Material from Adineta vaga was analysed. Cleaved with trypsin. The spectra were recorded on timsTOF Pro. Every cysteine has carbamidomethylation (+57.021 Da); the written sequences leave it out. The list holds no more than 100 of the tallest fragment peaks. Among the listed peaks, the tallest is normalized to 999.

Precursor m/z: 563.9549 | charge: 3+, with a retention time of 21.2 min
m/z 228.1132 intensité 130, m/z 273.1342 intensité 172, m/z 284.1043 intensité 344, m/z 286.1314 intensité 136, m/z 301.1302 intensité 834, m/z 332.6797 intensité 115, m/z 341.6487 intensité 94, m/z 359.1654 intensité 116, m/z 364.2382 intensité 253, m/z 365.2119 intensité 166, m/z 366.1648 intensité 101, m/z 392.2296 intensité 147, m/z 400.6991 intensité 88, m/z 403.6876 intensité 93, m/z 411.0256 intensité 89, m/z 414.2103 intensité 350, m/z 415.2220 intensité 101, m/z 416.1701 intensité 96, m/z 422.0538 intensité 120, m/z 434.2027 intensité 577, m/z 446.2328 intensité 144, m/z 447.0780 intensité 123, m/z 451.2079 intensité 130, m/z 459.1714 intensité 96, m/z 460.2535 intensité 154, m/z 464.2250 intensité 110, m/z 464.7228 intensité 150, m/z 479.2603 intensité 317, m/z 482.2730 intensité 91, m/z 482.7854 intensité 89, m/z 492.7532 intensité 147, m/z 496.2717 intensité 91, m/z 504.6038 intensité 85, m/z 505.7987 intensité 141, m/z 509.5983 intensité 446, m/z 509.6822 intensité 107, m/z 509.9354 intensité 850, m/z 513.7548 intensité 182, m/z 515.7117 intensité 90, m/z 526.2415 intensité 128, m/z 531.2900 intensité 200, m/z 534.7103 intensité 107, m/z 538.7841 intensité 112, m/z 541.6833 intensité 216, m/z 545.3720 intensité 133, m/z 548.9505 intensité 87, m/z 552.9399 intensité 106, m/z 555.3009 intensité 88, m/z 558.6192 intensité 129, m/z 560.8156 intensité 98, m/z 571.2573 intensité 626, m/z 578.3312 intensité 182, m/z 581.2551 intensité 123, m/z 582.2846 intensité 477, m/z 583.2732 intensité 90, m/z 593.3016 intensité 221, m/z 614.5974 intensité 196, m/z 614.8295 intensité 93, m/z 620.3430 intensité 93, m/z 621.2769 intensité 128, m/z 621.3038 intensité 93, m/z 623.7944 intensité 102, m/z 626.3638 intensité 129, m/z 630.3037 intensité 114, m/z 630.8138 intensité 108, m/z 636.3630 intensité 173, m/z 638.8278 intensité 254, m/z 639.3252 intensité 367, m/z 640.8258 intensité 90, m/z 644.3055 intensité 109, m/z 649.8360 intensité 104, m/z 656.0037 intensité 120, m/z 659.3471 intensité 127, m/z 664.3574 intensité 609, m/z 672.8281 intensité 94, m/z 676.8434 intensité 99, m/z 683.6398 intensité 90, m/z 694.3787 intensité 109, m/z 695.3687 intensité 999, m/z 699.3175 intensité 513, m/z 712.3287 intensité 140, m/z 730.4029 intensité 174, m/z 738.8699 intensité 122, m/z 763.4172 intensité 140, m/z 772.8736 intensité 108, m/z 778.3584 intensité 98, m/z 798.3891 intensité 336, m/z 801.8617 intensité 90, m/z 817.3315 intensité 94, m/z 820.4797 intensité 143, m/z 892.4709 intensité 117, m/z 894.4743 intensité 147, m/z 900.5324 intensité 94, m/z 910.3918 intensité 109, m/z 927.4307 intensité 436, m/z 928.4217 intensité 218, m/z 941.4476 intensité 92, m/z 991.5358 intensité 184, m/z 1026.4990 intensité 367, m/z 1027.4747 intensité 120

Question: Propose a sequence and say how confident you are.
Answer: {"YHILHVEVQHGSDR": "99%"}

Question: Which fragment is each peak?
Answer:
| m/z | ion |
|---|---|
| 273.1342 | a2 |
| 286.1314 | y5++ |
| 301.1302 | b2 |
| 332.6797 | b5++ |
| 341.6487 | y6-NH3++ |
| 359.1654 | y3-H2O |
| 364.2382 | int(HIL) |
| 414.2103 | b3 |
| 434.2027 | y4 |
| 464.2250 | y8++ |
| 479.2603 | int(LHVE) |
| 496.2717 | b8++ |
| 509.5983 | y13+++ |
| 513.7548 | y9++ |
| 571.2573 | y5 |
| 582.2846 | y10++ |
| 630.3037 | y11-NH3++ |
| 636.3630 | a5 |
| 638.8278 | y11++ |
| 639.3252 | y11++ M+1 |
| 664.3574 | b5 |
| 695.3687 | y12++ |
| 699.3175 | y6 |
| 763.4172 | b6 |
| 798.3891 | y7 |
| 892.4709 | b7 |
| 910.3918 | y8-NH3 |
| 927.4307 | y8 |
| 991.5358 | b8 |
| 1026.4990 | y9 |